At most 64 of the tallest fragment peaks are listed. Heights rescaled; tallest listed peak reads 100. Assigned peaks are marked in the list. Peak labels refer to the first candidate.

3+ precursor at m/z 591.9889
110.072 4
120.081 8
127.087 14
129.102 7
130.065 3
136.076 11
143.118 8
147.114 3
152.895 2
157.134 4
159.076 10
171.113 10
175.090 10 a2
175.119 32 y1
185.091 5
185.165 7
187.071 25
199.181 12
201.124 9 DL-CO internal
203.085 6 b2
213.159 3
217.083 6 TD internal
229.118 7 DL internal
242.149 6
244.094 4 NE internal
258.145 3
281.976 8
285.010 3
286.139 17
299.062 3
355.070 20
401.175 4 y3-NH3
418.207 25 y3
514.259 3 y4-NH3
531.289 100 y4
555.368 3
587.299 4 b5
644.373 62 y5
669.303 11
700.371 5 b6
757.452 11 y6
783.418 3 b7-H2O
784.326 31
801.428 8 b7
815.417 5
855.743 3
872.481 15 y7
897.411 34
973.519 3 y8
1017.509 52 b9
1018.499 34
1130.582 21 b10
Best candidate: AMLRDLTTDLIINER - 0.99
PTMs: none
Molecular formula: C75H132N22O25S
Theoretical neutral mass: 1772.9455 Da
Mass error: -0.3 ppm
Bond coverage: 10 of 14
From protein: Large ribosomal subunit protein bL17 (rplQ, P20277)
Protein positions: 15-29
Protein's organism: Bacillus subtilis
Measured neutral mass: 1772.945 Da

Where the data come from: Sample species: Bacillus subtilis subsp. subtilis str. 168. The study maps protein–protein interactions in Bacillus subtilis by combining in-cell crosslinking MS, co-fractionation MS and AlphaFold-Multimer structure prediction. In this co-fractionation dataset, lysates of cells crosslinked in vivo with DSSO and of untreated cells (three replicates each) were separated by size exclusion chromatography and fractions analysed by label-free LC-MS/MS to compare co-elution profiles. Recorded for this sample: strain: 168. Cleaved with trypsin. What were the spectra measured on? Q Exactive.